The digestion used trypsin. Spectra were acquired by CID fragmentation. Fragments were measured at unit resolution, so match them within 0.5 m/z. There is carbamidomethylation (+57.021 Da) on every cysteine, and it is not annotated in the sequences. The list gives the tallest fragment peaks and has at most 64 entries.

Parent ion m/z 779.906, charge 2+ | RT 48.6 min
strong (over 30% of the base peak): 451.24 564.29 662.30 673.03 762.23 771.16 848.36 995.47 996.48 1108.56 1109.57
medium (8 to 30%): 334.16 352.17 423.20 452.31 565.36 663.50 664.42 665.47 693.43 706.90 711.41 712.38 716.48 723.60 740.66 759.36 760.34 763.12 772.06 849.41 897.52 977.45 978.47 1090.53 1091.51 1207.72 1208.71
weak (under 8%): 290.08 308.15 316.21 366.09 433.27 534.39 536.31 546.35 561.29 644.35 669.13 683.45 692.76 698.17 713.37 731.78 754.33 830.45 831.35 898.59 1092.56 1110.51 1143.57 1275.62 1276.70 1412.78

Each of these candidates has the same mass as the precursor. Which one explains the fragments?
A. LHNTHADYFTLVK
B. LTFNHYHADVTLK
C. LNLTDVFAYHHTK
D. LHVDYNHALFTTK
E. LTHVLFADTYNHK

Option: E; peptide: LTHVLFADTYNHK. Totals of matched b and y ions: 3 for A, 4 for B, 4 for C, 3 for D and 16 for E.

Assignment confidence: firm, 99%
Annotated peaks: b3-H2O 334.16, b3 352.17, a4 423.20, b4-H2O 433.27, b4 451.24, b4 M+1 452.31, a5 536.31, b5-H2O 546.35, y4 561.29, b5 564.29, b5 M+1 565.36, y5-H2O 644.35, y5 662.30, y5 M+1 663.50, y11²⁺ 673.03, a6 683.45, b6-H2O 693.43, b12²⁺ 706.90, b6 711.41, b6 M+1 712.38, y12²⁺ 723.60, y6-H2O 759.36, y6-NH3 760.34, parent-H2O²⁺ 771.16, y7-H2O 830.45, y7-NH3 831.35, y7 848.36, y7 M+1 849.41, b8 897.52, b8 M+1 898.59, y8-H2O 977.45, y8-NH3 978.47, y8 995.47, y8 M+1 996.48, y9-H2O 1090.53, y9-NH3 1091.51, y9-NH3 M+1 1092.56, y9 1108.56, y9 M+1 1109.57, b10-H2O 1143.57, y10 1207.72, y10 M+1 1208.71, b11 1275.62, b11 M+1 1276.70, b12 1412.78